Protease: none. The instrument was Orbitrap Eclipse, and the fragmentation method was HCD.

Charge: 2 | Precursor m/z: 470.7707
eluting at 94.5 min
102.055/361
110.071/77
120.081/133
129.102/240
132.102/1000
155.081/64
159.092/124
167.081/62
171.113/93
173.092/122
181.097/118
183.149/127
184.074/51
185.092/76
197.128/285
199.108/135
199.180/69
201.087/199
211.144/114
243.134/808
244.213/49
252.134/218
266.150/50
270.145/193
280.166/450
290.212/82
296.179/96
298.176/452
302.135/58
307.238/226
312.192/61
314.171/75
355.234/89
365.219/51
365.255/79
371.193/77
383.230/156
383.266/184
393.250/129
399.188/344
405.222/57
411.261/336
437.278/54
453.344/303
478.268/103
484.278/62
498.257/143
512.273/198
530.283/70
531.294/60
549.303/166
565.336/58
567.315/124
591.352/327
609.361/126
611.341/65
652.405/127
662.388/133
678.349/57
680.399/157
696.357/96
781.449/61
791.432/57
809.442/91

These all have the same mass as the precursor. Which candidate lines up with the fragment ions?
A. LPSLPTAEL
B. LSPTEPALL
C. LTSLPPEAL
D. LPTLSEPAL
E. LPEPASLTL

Choice A, LPSLPTAEL. Tally of matched b and y ions: 8 for A, 4 for B, 3 for C, 4 for D and 3 for E.

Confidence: 95%
Assigned peaks: 132.102 (y1), 243.134 (y2-H2O), 298.176 (b3), 280.166 (b3-H2O), 102.055 (Imm-E), 399.188 (internal-PTAE), 411.261 (b4), 591.352 (b6-H2O), 252.134 (internal-PTA-H2O), 201.087 (internal-AE), 512.273 (y5-H2O), 270.145 (internal-PTA), 383.266 (a4), 680.399 (b7), 383.230 (internal-LPTA), 199.108 (internal-PT), 662.388 (b7-H2O), 393.250 (b4-H2O), 652.405 (a7), 183.149 (a2), 609.361 (b6), 567.315 (internal-PSLPTA), 173.092 (internal-TA), 181.097 (internal-PT-H2O), 211.144 (b2), 171.113 (internal-PT-CO), 809.442 (b8), 185.092 (internal-PS), 314.171 (y3-H2O), 530.283 (y5), 155.081 (internal-TA-H2O), 167.081 (internal-PS-H2O), 312.192 (internal-LPT), 781.449 (a8), 302.135 (internal-TAE), 791.432 (b8-H2O)